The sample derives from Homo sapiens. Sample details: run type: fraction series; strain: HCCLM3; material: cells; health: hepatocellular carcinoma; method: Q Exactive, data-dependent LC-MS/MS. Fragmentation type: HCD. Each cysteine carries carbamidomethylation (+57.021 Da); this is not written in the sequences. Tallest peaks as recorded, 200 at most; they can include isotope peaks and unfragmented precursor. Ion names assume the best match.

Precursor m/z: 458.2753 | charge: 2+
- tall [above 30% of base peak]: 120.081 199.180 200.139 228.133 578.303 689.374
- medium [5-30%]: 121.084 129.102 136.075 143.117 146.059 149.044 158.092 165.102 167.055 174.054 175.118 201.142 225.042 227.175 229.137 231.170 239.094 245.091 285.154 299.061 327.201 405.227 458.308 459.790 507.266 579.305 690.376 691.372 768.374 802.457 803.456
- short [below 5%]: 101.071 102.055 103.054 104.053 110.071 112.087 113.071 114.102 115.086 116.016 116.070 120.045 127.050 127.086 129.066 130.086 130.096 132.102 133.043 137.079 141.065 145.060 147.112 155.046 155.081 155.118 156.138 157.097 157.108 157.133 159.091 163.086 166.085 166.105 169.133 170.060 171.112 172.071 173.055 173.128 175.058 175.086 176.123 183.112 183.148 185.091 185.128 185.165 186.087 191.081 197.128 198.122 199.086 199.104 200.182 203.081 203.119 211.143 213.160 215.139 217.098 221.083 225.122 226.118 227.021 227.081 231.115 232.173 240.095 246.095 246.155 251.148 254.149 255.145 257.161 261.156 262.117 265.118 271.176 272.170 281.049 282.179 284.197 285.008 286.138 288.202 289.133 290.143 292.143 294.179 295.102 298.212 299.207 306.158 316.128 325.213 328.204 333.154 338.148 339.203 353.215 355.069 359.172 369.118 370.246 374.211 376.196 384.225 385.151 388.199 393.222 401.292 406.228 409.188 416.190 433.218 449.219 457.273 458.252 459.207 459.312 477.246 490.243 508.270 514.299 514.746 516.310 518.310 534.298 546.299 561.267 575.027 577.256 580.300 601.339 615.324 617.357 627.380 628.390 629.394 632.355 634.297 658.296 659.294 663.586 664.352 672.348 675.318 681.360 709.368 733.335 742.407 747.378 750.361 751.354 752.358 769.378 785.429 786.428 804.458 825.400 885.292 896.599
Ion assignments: 175.118: y1 +R, 306.158: y2 +M, 405.227: y3 +V, 518.310: y4 +I, 632.355: y5 +N, 689.374: y6 +G, 802.457: y7 +L, 227.175: b2 +IL, 284.197: b3 +G, 157.108: y1-H2O, 158.092: y1-NH3, 289.133: y2-NH3, 388.199: y3-NH3, 251.148: y4-NH3++, 615.324: y5-NH3, 672.348: y6-NH3, 785.429: y7-NH3, 393.222: y7-NH3++, 199.180: a2, 285.154: internal LGN, 327.201: internal NIV, 384.225: internal GNIV, 104.053: immonium M, 112.087: immonium R-NH3, 176.123: y1 isotope, 200.182: a2 isotope, 328.204: internal NIV isotope, 406.228: y3 isotope, 690.376: y6 isotope, 786.428: y7-NH3 isotope, 803.456: y7 isotope, 804.458: y7 2nd isotope
Suggested sequence: ILGNIVMR (confidence 0.99)
Modifications: none; Molecular formula: C40H74N12O10S; Monoisotopic mass: 914.5372 Da; Precursor error: -1.2 ppm; Protein: Inositol hexakisphosphate and diphosphoinositol-pentakisphosphate kinase 2 (PPIP5K2, O43314); Location: 341-348; Stretches of unproven order: none